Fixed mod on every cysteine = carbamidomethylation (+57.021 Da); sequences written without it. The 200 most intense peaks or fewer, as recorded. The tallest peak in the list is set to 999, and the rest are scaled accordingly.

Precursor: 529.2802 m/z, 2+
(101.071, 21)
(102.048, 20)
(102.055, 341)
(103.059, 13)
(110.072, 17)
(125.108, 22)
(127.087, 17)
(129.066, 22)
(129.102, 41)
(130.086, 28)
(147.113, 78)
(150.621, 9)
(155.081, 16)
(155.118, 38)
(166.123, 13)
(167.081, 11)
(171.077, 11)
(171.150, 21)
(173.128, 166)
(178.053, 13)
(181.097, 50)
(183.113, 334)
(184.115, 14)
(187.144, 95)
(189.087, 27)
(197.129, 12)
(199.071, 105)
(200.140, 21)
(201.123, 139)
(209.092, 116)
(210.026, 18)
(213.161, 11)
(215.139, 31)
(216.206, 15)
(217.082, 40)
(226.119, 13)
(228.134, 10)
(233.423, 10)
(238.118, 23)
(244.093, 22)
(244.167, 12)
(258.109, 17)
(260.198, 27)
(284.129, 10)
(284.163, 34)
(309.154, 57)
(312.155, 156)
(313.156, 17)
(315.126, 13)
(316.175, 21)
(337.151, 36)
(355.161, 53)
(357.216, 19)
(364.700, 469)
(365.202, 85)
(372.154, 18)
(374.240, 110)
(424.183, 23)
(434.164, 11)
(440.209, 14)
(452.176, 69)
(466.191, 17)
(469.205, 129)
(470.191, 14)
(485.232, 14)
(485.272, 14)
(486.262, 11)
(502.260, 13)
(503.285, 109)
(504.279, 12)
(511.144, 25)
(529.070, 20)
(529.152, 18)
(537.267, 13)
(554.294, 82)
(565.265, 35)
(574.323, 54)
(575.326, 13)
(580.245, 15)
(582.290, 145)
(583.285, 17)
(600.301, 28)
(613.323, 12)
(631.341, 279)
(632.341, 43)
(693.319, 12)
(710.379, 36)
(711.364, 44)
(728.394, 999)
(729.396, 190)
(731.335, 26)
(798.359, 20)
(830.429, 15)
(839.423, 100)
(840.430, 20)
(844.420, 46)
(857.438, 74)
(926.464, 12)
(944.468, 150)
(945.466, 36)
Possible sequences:
1) LSEPGAENIK - 99%
Elemental formula: C45H76N12O17 | Calculated monoisotopic mass: 1056.5451 Da | Error: +0.7 ppm | Intensity explained: 80% | Cleavages seen: 9 of 9
Fragment ions:
147.11  y1+
260.20  y2+
374.24  y3+
503.29  y4+
574.32  y5+
631.34  y6+
316.18  y6++
728.39  y7+
364.70  y7++
857.44  y8+
944.47  y9+
201.12  b2+
798.36  b8+
129.10  y1-H2O+
130.09  y1-NH3+
357.22  y3-NH3+
485.27  y4-H2O+
710.38  y7-H2O+
711.36  y7-NH3+
839.42  y8-H2O+
926.46  y9-H2O+
183.11  b2-H2O+
312.16  b3-H2O+
537.27  b6-H2O+
173.13  a2+
101.07  GA-CO internal
127.09  PG-CO internal
129.07  GA internal
155.08  PG internal
189.09  SE-CO internal
199.07  SE-H2O internal
200.14  NI-CO internal
217.08  SE internal
226.12  PGA internal
228.13  NI internal
244.09  EN internal
258.11  GAE internal
355.16  EPGA internal
372.15  GAEN internal
469.21  PGAEN internal
582.29  PGAENI internal
102.06  immonium E
103.06  immonium E iso1
184.12  b2-H2O+ iso1
313.16  b3-H2O+ iso1
365.20  y7++ iso1
575.33  y5+ iso1
632.34  y6+ iso1
729.40  y7+ iso1
840.43  y8-H2O+ iso1
945.47  y9+ iso1

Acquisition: Protease used: trypsin. Spectra from Q Exactive, fragmentation method HCD.